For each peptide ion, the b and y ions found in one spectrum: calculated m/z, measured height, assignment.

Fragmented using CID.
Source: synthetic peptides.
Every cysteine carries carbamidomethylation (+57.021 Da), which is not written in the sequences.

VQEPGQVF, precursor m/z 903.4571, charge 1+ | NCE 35
BEGIN PEAKS
	738.378;76 <b7>
	676.330;19 <y6>
	639.310;17 <b6>
	547.287;100 <y5>
	511.251;2 <b5>
END PEAKS

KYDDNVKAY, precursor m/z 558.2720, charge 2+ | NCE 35
BEGIN PEAKS
	987.442;42 <y8>
	934.463;4 <b8>
	863.426;79 <b7>
	824.378;21 <y7>
	735.331;59 <b6>
	709.352;13 <y6>
	636.262;3 <b5>
	594.325;23 <y5>
	522.219;33 <b4>
	494.225;2 <y8++>
	480.282;4 <y4>
	467.735;100 <b8++>
	432.217;4 <b7++>
	407.193;10 <b3>
	381.213;22 <y3>
	292.166;5 <b2>
	253.118;31 <y2>
	182.081;15 <y1>
END PEAKS

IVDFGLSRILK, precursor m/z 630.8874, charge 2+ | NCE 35
BEGIN PEAKS
	1147.683;2 <y10>
	1114.662;31 <b10>
	1048.615;50 <y9>
	1001.578;23 <b9>
	933.588;27 <y8>
	888.494;12 <b8>
	786.520;49 <y7>
	729.498;14 <y6>
	645.361;2 <b6>
	616.414;30 <y5>
	574.345;36 <y10++>
	557.835;3 <b10++>
	532.277;5 <b5>
	529.382;7 <y4>
	524.811;81 <y9++>
	501.293;4 <b9++>
	475.255;2 <b4>
	467.298;100 <y8++>
	444.751;16 <b8++>
	393.763;4 <y7++>
	373.281;4 <y3>
	365.253;1 <y6++>
	328.187;20 <b3>
	260.197;8 <y2>
	213.160;9 <b2>
END PEAKS

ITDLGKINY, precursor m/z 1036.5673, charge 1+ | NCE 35
BEGIN PEAKS
	923.483;2 <y8>
	855.493;50 <b8>
	822.436;10 <y7>
	741.451;100 <b7>
	707.409;32 <y6>
	628.366;31 <b6>
	594.325;12 <y5>
	537.303;8 <y4>
	500.271;14 <b5>
	443.250;8 <b4>
	409.208;1 <y3>
	330.166;7 <b3>
END PEAKS

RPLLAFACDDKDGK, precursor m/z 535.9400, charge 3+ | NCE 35
BEGIN PEAKS
	1159.556;2 <b10>
	1044.530;2 <b9>
	908.378;4 <y8>
	837.341;7 <y7>
	769.472;7 <b7>
	730.354;3 <b13++>
	725.356;2 <y13++>
	701.843;100 <b12++>
	698.435;11 <b6>
	677.310;6 <y6>
	644.329;1 <b11++>
	562.283;2 <y5>
	551.366;11 <b5>
	528.227;3 <y9++>
	480.329;3 <b4>
	454.693;3 <y8++>
	447.256;2 <y4>
	419.174;5 <y7++>
	385.240;4 <b7++>
	349.721;3 <b6++>
	319.161;1 <y3>
	281.645;1 <y5++>
	224.132;1 <y4++>
	204.134;12 <y2>
END PEAKS

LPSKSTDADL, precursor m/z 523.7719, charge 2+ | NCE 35
BEGIN PEAKS
	933.452;12 <y9>
	915.442;14 <b9>
	836.400;20 <y8>
	800.415;16 <b8>
	749.368;2 <y7>
	729.378;6 <b7>
	621.273;2 <y6>
	614.351;2 <b6>
	513.303;2 <b5>
	467.230;100 <y9++>
	458.225;57 <b9++>
	433.193;2 <y4>
	426.271;3 <b4>
	418.703;1 <y8++>
	400.711;2 <b8++>
	375.187;1 <y7++>
	365.193;1 <b7++>
	318.166;2 <y3>
	298.176;1 <b3>
	247.129;6 <y2>
	211.144;6 <b2>
END PEAKS

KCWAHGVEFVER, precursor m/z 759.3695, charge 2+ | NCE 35
BEGIN PEAKS
	1389.637;4 <y11>
	1343.620;8 <b11>
	1229.606;23 <y10>
	1214.578;3 <b10>
	1115.509;2 <b9>
	1043.527;27 <y9>
	972.490;55 <y8>
	968.441;9 <b8>
	839.398;6 <b7>
	835.431;58 <y7>
	778.409;8 <y6>
	740.330;4 <b6>
	695.322;100 <y11++>
	683.308;21 <b5>
	679.341;13 <y5>
	672.314;2 <b11++>
	615.307;7 <y10++>
	607.792;2 <b10++>
	558.258;1 <b9++>
	550.298;15 <y4>
	546.249;8 <b4>
	522.267;2 <y9++>
	486.749;9 <y8++>
	475.212;2 <b3>
	418.219;8 <y7++>
	403.230;3 <y3>
	304.162;2 <y2>
	289.133;4 <b2>
END PEAKS

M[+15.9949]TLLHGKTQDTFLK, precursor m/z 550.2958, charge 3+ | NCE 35
BEGIN PEAKS
	1037.563;3 <y9>
	852.446;16 <y7>
	797.434;16 <b7>
	751.398;56 <y6>
	700.898;100 <y12++>
	695.345;16 <b12++>
	669.339;9 <b6>
	644.356;81 <y11++>
	623.340;16 <y5>
	612.317;12 <b5>
	587.814;91 <y10++>
	571.287;25 <b10++>
	519.285;66 <y9++>
	513.774;38 <b9++>
	508.313;97 <y4>
	490.774;12 <y8++>
	475.258;9 <b4>
	449.744;12 <b8++>
	426.727;9 <y7++>
	399.221;9 <b7++>
	362.174;16 <b3>
	260.197;6 <y2>
	249.090;22 <b2>
END PEAKS

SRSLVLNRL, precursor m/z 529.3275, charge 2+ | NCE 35
BEGIN PEAKS
	814.515;100 <y7>
	770.452;27 <b7>
	727.482;27 <y6>
	656.409;36 <b6>
	614.398;36 <y5>
	543.325;36 <b5>
	515.330;64 <y4>
	463.780;91 <b8++>
	444.257;9 <b4>
	402.246;18 <y3>
	244.140;27 <b2>
END PEAKS